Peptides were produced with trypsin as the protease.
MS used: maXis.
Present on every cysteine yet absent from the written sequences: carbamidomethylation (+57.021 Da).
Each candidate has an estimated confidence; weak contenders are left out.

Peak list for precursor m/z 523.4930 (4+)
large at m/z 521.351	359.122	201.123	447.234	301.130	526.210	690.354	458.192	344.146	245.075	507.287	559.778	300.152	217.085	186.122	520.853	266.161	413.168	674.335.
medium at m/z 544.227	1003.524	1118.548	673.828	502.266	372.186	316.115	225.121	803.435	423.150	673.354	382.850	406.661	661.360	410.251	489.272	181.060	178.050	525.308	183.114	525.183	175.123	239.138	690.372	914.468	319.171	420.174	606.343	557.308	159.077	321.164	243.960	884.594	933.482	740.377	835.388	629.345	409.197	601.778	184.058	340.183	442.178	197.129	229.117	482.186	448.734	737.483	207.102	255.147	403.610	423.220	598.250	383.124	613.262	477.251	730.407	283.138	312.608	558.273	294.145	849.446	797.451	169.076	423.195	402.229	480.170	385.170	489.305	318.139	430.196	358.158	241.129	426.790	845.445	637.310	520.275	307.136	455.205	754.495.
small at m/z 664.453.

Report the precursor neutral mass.
The m/z less the proton mass (1.00728), all multiplied by 4, is 2089.943 Da.

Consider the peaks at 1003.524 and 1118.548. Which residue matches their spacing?
The difference is 115.024, which corresponds to aspartate (D), residue mass 115.027.

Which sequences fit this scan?
DENVSAEDLDAELDKYHK - confident

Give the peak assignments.
447.234	y3
690.354	y5
803.435	y6
402.229	y6^2
1003.524	y8
502.266	y8^2
1118.548	y9
559.778	y9^2
673.828	y11^2
245.075	b2
359.122	b3
458.192	b4
266.161	y2-H2O
914.468	y7-H2O
598.250	b6-H2O
217.085	a2
430.196	a4
316.115	internal AED
344.146	internal DLD
372.186	internal NVSA
520.275	internal LDKY
674.335	y11^2+i

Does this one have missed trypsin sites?
Total missed: 1 (after K15).

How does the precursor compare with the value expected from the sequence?
Since the calculated m/z is 523.4933, the error works out to -0.5 ppm.

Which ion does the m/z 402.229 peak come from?
Identity of m/z 402.229: y6^2 - the last 6 residues (LDKYHK), charge 2+.